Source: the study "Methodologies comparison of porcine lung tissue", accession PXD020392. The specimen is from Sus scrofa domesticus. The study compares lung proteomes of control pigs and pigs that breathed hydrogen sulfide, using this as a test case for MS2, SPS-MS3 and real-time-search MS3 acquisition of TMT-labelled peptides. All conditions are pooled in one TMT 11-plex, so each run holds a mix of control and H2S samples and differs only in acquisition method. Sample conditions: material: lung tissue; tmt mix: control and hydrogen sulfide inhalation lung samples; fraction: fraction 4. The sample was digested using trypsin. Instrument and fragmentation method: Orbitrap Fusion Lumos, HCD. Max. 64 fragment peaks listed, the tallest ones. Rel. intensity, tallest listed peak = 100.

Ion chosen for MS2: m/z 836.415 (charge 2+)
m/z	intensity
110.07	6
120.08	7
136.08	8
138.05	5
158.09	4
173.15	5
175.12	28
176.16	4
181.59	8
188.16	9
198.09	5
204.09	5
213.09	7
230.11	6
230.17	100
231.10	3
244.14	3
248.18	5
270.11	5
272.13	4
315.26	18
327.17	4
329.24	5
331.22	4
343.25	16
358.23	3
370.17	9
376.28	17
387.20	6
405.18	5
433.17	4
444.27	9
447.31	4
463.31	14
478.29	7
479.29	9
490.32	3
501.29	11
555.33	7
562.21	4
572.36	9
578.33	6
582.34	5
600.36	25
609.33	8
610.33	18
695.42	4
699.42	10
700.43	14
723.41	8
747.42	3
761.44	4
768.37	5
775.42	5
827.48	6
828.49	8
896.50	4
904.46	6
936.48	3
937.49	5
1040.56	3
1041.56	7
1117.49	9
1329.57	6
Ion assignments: {"y1+ +R": 175.12, "y3+ +PN[Deamidated]": 387.20, "y6+ +FSF": 768.37, "y9+ +GYE": 1117.49, "y11+ +PD": 1329.57, "b1+ +[TMT6plex]-L": 343.25, "b3+ +PD": 555.33, "b5+ +GY": 775.42, "b6+ +E": 904.46, "y1-NH3+": 158.09, "y2-H2O+": 272.13, "y3-NH3+": 370.17, "a1+": 315.26, "a5+": 747.42, "internal-PDG": 270.11, "internal-PDGY": 433.17, "internal-PDGYE": 562.21, "immonium F": 120.08, "immonium Y": 136.08, "intact tag": 230.17}
Peptide: [TMT6plex]-LPDGYEFSFPN[Deamidated]R
P(correct): 90%
Runners-up: none close
Chemical formula: C75[13C]4H111N16[15N]O23
Share of listed intensity explained: 45%
Bond coverage: 6 of 11
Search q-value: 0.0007
Measured neutral mass: 1670.815 Da
Residues the ladder does not order: P2-D3, G4-Y5, F7-F9, P10-N11